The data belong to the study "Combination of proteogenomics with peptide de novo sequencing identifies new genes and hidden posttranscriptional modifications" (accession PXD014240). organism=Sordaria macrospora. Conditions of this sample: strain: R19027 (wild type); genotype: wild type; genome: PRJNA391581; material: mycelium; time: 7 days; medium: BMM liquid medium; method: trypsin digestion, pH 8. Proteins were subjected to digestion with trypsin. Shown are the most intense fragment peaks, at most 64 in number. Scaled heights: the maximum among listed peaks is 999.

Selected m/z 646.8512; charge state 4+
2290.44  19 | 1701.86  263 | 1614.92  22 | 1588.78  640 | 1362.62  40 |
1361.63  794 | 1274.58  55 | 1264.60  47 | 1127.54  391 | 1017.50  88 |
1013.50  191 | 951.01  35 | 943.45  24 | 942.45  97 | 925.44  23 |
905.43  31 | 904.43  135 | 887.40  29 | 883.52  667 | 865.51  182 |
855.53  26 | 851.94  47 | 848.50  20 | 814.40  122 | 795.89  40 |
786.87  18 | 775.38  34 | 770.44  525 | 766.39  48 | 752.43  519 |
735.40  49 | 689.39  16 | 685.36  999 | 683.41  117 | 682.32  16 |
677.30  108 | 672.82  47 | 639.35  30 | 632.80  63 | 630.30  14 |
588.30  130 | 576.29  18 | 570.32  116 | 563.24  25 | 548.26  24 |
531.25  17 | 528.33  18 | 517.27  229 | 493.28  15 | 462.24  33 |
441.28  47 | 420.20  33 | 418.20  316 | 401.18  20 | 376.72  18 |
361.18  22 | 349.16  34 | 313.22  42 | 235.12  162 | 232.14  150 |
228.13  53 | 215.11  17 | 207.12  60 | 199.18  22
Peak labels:
232.14  y2
361.18  y3
418.20  y4
517.27  y5
588.30  y6
685.36  y7
814.40  y8
942.45  y9
1013.50  y10
1127.54  y11
1264.60  y12
632.80  y12^2
766.39  y15^2
1588.78  y16
1701.86  y17
441.28  b4
570.32  b5
683.41  b6
770.44  b7
883.52  b8
215.11  y2-NH3
401.18  y4-NH3
925.44  y9-NH3
672.82  y13-NH3^2
752.43  b7-H2O
376.72  b7-H2O^2
865.51  b8-H2O
855.53  a8
207.12  internal PH-CO
228.13  internal IGG
235.12  internal PH
349.16  internal PHN
420.20  internal PHNA
462.24  internal LPHN
548.26  internal PHNAQ
677.30  internal PHNAQE
Assignment: KQAIELSIIGGLPHNAQEPAVGEGR, confident, 99%
Modified residues: none; Chemical formula: C112H186N34O36; Theoretical neutral mass: 2583.3769 Da; Error: -0.5 ppm; Matched intensity: 79%; Cleavages seen: 18 of 24; Taxon: Sordaria macrospora; Order not shown by the fragments: K1-I4, G11-P13, G24-R25